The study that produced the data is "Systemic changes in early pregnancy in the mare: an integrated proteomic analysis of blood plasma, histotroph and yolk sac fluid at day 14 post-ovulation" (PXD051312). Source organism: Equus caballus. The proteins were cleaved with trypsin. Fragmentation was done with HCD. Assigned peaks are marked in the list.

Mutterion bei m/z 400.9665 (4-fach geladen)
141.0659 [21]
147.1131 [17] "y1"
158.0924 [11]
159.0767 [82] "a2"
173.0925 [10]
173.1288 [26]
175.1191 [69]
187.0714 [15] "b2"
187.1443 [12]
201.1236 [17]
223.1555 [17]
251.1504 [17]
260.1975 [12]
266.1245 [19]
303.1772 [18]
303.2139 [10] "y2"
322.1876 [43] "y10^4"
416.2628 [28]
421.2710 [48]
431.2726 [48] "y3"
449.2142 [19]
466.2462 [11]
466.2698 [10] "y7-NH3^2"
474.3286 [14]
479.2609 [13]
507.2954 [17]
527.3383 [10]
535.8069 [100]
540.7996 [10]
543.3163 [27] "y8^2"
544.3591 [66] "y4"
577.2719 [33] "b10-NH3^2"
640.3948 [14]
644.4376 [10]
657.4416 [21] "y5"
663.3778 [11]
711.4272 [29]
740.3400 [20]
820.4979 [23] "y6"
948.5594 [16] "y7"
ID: DAESIHQYLLQRK
Match probability: 99%
Theoretical neutral mass: 1599.8369 Da
Precursor error: -0.0 ppm
Matched intensity: 41%
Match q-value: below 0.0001
Organism: Equus caballus
Observed mass: 1599.837 Da
Order taken from the database: D1-A2, S4-I5